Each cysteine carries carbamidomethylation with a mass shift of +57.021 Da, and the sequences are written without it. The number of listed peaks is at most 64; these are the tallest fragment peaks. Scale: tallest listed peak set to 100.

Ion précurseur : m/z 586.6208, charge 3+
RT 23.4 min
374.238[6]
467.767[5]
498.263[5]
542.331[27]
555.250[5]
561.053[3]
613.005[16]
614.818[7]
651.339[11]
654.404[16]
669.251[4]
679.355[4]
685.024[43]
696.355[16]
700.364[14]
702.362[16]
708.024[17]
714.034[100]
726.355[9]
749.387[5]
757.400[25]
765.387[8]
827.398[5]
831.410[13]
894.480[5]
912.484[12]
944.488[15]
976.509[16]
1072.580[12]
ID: DENNNVKLECPAINK
Confidence: firm
Modifications: only the fixed ones; Chemical formula: C72H120N22O27S; Calculated mass: 1756.8414 Da; Explained intensity: 30%; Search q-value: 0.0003; Stretches of unproven order: D1-E2, N4-V6, P11-A12, I13-K15
Peak identities: 374.238 -> y3, 542.331 -> y5, 669.251 -> b6-NH3, 700.364 -> y12^2, 702.362 -> y6, 757.400 -> y13^2, 831.410 -> y7, 944.488 -> y8, 1072.580 -> y9

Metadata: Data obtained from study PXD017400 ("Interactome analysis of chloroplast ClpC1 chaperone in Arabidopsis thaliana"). The sample analysed here came from Arabidopsis thaliana. Sample conditions: material: rosette leaf, StrepTactin affinity eluate. The digesting enzyme was trypsin. Which instrument? Q Exactive.